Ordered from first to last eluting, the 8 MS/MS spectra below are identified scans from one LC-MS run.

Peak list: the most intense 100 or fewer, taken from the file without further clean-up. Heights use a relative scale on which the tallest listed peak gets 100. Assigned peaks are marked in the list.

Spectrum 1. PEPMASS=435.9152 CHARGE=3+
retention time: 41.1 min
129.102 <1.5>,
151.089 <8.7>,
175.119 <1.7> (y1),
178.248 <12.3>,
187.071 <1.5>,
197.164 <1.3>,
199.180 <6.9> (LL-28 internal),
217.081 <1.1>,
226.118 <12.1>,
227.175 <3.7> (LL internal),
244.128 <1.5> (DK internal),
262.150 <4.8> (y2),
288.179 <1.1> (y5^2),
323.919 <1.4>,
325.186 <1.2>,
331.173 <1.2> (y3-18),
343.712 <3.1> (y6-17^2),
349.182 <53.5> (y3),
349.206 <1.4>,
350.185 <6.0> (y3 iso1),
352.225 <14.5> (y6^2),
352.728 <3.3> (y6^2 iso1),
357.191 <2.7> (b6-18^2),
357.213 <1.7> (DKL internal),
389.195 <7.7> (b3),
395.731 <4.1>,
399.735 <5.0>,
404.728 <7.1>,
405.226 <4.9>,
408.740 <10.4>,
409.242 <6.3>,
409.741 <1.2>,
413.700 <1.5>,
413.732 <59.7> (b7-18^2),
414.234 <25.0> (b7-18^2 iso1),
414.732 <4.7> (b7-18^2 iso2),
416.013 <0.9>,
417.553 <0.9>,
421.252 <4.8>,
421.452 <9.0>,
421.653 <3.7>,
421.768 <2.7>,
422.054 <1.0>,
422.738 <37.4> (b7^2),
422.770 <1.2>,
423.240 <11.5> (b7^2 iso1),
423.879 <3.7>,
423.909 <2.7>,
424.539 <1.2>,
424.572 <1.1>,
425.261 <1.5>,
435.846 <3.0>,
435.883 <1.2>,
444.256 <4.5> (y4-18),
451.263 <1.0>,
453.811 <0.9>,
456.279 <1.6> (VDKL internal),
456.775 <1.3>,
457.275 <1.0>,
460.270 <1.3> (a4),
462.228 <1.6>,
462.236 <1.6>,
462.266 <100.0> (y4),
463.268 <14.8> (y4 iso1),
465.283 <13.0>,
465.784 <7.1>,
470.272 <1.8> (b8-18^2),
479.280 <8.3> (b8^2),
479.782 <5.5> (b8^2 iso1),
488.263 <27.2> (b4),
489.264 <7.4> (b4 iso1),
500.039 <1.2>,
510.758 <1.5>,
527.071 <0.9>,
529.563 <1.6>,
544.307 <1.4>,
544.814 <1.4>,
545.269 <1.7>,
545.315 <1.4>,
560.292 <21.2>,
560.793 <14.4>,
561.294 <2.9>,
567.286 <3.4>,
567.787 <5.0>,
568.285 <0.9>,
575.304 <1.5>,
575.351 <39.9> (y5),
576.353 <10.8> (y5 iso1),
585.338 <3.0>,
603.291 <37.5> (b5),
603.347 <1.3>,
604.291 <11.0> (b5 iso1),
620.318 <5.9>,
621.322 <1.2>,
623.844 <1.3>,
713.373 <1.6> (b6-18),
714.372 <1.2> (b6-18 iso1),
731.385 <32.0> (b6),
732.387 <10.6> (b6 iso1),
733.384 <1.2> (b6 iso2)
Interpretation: RTMVDKLLSSR, 0.99
Formula: C54H100N18O17S
Intensity explained: 72%
Bonds covered: 8 of 10
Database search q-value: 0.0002
Residues whose order the peaks leave open: R1-M3

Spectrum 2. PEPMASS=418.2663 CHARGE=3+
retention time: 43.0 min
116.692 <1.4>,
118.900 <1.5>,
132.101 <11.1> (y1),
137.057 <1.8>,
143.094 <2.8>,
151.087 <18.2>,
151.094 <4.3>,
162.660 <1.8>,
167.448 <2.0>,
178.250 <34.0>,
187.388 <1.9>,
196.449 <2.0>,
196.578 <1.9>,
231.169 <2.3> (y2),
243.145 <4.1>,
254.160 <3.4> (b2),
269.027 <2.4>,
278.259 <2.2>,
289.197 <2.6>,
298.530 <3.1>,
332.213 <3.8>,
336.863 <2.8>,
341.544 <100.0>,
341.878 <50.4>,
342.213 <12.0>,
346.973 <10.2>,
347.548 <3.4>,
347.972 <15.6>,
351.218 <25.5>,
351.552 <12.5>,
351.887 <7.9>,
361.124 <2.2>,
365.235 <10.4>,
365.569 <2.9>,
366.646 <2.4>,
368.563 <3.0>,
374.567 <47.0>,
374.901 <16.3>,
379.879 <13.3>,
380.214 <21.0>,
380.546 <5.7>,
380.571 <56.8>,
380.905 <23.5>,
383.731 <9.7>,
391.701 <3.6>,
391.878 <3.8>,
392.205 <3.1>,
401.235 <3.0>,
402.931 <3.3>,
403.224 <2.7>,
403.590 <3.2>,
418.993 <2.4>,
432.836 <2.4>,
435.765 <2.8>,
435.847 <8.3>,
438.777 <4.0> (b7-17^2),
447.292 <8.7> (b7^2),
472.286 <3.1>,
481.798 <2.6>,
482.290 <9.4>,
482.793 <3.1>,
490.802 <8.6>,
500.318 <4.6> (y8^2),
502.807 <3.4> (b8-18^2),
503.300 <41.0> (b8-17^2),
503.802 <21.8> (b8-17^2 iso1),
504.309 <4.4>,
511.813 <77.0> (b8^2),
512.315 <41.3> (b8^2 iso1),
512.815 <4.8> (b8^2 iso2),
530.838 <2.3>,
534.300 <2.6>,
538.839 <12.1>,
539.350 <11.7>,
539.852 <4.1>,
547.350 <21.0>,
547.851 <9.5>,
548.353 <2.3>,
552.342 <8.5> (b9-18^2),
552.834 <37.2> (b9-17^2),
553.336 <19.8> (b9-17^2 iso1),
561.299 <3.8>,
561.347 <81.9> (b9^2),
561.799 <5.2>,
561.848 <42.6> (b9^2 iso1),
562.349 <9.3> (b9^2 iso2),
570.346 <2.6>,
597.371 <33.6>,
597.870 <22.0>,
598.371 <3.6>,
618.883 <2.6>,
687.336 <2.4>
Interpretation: RPRRTILEVL, 0.90
Formula: C55H101N19O14
Intensity explained: 36%
Bonds covered: 4 of 9
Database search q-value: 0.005
Residues whose order the peaks leave open: R1-P2, R3-L7

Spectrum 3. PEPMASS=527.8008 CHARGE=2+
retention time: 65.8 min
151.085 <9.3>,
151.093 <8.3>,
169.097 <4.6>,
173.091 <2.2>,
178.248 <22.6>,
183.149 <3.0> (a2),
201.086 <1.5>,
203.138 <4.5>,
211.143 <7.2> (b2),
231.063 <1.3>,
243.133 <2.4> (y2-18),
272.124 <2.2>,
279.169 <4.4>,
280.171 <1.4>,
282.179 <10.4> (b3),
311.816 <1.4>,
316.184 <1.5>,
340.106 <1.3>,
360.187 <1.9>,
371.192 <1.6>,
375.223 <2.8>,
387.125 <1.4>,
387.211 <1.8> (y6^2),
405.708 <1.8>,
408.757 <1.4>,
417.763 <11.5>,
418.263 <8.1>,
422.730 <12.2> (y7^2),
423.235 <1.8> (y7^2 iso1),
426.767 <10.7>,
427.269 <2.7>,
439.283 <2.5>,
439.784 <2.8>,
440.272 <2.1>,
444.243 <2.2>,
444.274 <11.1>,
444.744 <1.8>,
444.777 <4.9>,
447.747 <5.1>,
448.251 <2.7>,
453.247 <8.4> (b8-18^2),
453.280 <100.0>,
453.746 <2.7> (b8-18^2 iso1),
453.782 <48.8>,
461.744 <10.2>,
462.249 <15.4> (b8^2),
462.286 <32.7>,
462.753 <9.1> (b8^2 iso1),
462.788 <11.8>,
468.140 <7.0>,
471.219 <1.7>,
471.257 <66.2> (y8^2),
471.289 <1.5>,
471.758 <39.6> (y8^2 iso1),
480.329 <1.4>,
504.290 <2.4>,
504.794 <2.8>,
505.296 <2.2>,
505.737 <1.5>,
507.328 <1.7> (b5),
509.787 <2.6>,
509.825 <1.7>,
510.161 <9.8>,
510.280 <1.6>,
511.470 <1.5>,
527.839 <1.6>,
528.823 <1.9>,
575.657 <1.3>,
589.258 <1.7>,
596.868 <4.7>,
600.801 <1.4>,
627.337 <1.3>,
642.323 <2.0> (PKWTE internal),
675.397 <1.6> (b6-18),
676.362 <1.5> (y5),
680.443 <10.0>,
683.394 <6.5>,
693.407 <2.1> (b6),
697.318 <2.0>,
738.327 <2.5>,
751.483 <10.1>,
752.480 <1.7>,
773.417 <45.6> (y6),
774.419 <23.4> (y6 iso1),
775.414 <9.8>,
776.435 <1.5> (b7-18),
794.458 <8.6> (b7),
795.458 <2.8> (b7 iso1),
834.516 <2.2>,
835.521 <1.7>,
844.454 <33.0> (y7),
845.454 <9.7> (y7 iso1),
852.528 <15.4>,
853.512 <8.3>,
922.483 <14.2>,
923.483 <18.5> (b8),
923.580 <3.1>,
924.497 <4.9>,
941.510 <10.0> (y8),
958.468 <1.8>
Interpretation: LPAPKWTEL, 0.99
Formula: C51H79N11O13
Intensity explained: 41%
Bonds covered: 8 of 8
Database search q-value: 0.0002
Residues whose order the peaks leave open: none

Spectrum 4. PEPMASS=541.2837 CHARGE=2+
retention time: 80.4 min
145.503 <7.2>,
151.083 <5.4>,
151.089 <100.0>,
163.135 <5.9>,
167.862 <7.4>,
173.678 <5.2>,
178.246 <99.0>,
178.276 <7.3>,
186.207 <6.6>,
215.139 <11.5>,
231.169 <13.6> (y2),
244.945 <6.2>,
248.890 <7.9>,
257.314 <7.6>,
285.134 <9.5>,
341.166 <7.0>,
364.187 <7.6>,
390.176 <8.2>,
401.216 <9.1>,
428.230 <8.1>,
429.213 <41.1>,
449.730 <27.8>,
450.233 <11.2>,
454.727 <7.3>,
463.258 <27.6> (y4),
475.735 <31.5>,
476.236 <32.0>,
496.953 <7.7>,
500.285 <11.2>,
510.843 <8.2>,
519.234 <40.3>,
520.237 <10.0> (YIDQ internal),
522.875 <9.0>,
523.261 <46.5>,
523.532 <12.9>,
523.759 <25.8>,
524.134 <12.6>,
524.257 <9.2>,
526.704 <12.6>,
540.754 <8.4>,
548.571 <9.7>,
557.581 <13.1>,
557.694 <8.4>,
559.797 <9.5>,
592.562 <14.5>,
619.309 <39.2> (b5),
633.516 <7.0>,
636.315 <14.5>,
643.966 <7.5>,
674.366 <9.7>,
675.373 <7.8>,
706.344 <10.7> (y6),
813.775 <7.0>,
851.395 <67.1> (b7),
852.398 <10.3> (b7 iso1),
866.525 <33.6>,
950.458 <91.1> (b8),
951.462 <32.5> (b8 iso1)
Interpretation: VYIDQTMVL, 0.95
Formula: C49H80N10O15S
Intensity explained: 27%
Bonds covered: 4 of 8
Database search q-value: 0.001
Residues whose order the peaks leave open: V1-I3, D4-Q5, T6-M7

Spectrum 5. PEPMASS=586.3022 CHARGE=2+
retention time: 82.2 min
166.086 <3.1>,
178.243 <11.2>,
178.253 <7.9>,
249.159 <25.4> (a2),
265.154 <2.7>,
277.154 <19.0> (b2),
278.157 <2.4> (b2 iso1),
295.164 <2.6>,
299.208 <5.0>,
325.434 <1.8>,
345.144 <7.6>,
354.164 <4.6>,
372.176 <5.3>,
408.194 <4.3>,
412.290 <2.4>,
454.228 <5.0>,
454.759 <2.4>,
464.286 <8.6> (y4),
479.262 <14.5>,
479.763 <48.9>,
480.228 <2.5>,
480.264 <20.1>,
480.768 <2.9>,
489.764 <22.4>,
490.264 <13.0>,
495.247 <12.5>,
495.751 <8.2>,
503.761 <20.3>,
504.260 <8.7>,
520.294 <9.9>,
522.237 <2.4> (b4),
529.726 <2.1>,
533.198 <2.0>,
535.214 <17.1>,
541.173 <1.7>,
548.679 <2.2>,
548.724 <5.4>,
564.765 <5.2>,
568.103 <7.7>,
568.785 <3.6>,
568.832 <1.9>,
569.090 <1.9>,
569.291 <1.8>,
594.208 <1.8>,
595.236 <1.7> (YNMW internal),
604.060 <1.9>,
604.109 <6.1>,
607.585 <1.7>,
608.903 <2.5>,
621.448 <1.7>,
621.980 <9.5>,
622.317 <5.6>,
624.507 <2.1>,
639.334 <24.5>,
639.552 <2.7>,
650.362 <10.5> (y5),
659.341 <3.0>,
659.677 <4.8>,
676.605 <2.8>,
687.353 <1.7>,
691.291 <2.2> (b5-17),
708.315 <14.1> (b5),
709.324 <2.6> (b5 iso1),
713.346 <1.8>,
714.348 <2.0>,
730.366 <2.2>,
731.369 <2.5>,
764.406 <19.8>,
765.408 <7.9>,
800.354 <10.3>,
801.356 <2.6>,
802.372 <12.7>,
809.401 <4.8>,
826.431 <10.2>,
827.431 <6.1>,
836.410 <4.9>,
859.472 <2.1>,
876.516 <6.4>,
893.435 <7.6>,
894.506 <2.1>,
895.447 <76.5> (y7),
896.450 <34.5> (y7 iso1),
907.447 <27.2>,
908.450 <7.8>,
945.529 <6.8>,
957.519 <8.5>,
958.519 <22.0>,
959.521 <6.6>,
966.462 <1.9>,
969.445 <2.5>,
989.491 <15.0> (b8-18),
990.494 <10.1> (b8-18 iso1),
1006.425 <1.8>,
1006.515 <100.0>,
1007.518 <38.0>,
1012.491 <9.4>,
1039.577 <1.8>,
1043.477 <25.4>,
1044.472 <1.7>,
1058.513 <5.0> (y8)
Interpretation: IYNMWVSLF-[Amidated], 0.90; alternatively IYMNWVSLF-[Amidated], 0.10
Formula: C58H82N12O12S
Intensity explained: 24%
Bonds covered: 4 of 8
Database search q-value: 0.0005
Residues whose order the peaks leave open: N3-M4, V6-F9

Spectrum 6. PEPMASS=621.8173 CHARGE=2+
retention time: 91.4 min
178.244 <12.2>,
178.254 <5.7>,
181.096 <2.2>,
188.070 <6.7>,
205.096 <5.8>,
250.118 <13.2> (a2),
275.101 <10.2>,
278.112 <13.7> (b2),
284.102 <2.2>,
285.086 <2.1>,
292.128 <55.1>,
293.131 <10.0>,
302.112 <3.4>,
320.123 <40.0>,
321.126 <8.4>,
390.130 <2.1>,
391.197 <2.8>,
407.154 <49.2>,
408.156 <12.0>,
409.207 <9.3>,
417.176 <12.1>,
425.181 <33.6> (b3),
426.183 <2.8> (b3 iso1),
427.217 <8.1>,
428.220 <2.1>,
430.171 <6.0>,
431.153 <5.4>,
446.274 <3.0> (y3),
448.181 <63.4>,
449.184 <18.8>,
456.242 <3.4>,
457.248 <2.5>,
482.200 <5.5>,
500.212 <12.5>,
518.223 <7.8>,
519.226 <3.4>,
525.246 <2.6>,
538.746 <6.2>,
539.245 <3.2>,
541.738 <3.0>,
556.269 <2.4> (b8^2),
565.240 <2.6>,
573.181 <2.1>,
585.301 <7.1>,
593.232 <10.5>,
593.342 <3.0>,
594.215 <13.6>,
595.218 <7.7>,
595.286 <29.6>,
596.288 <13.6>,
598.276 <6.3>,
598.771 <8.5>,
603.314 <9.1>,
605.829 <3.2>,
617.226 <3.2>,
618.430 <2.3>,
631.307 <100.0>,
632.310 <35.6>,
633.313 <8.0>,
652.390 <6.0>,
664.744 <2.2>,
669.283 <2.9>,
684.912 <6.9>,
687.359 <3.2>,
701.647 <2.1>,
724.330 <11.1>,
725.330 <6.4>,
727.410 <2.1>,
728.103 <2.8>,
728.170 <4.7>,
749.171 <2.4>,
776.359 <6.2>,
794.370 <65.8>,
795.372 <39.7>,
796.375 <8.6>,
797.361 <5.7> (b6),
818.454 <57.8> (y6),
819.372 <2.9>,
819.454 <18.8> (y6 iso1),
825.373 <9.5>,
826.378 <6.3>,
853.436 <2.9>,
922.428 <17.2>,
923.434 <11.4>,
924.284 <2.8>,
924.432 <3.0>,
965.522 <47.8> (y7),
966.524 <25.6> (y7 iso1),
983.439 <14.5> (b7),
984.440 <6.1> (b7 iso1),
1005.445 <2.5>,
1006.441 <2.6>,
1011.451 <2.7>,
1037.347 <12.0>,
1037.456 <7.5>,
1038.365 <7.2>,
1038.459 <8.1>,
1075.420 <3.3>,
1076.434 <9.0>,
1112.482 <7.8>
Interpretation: NYFPFQWKL, 0.95
Formula: C64H83N13O13
Intensity explained: 20%
Bonds covered: 5 of 8
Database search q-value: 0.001
Residues whose order the peaks leave open: N1-Y2, P4-Q6
Apparently also in the isolation window: TEWTIYQDW [z=2] - y1 205.096, y2 320.123, b3 417.176, y3 448.181, b4 518.223, b5 631.307, y5 724.330, b6 794.370, y6 825.373, b7 922.428, y7 1011.451, b8 1037.456

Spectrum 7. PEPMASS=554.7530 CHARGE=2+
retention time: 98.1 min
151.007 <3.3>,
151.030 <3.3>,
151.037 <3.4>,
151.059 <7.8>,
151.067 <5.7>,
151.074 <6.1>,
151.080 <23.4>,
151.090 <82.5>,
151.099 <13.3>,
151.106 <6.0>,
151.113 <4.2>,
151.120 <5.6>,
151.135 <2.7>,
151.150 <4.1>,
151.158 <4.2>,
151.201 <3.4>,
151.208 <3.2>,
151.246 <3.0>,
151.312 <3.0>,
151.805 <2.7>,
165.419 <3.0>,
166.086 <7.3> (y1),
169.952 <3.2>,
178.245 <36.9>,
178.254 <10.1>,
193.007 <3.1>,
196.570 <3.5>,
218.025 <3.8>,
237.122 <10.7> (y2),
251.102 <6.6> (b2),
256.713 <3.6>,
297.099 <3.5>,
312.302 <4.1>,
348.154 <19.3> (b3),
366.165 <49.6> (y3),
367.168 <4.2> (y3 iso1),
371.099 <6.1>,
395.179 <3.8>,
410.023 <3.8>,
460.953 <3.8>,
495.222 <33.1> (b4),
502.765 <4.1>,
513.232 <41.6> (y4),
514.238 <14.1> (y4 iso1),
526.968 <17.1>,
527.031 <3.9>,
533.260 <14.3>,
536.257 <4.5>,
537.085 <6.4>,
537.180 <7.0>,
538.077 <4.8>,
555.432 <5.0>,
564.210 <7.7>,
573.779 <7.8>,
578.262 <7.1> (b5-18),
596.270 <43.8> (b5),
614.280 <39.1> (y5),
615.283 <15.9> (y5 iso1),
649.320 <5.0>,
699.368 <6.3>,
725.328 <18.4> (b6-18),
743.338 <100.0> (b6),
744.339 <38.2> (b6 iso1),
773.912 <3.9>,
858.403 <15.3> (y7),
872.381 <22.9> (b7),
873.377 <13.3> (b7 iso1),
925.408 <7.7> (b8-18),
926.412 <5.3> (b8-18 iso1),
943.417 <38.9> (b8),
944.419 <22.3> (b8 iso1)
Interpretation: SYPFTFEAF, 0.99
Formula: C56H69N9O15
Intensity explained: 60%
Bonds covered: 7 of 8
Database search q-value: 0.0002
Residues whose order the peaks leave open: S1-Y2

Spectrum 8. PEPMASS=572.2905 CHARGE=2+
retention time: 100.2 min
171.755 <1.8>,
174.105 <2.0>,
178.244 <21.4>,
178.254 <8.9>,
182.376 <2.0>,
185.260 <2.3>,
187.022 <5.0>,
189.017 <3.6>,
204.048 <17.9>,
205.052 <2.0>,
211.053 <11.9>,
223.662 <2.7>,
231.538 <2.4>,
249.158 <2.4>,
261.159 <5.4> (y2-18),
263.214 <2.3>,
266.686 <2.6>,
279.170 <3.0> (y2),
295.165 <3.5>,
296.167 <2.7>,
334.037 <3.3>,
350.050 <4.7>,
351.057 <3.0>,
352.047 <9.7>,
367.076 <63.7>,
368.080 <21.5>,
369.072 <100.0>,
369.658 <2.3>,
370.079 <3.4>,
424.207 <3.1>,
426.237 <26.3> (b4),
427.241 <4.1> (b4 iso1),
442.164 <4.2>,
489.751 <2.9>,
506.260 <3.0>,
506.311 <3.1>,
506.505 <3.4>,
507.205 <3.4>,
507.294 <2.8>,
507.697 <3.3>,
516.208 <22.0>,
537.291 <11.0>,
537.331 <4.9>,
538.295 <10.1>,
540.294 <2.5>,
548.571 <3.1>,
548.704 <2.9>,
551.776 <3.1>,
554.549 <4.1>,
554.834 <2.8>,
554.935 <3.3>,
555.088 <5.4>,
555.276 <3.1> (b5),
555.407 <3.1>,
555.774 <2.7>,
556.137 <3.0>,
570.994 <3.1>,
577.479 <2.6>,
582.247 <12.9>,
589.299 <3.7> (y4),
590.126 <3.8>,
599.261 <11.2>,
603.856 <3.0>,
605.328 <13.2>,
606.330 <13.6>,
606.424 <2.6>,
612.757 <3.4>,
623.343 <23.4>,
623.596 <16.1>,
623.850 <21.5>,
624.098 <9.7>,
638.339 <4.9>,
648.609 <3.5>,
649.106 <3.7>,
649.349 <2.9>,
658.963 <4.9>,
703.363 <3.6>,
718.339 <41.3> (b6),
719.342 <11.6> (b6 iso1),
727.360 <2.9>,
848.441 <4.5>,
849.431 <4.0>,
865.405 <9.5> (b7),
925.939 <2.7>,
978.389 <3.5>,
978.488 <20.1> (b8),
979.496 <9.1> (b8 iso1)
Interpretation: SLPQEYFLF, 0.99
Formula: C57H78N10O15
Intensity explained: 19%
Bonds covered: 5 of 8
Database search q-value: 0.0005
Residues whose order the peaks leave open: S1-Q4

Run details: The sample material stems from Homo sapiens. Immunopeptidome study searching for HLA class I ligands derived from upstream open reading frames (uORFs) in malignant and benign tissues to find tumor-associated antigens. This deposit holds only benign CD34-enriched hematopoietic progenitor cells from five donors, each measured in 3 to 5 technical replicate injections. Conditions of this sample: material: CD34-enriched hematopoietic progenitor cells from mobilized blood; clinical group: benign (no hematological malignancy); extract: HLA class I peptides (W6/32 immunoaffinity); method: nano-LC-MS/MS, Orbitrap Fusion Lumos, CID, positive. The samples were not digested with a protease. These are CID spectra.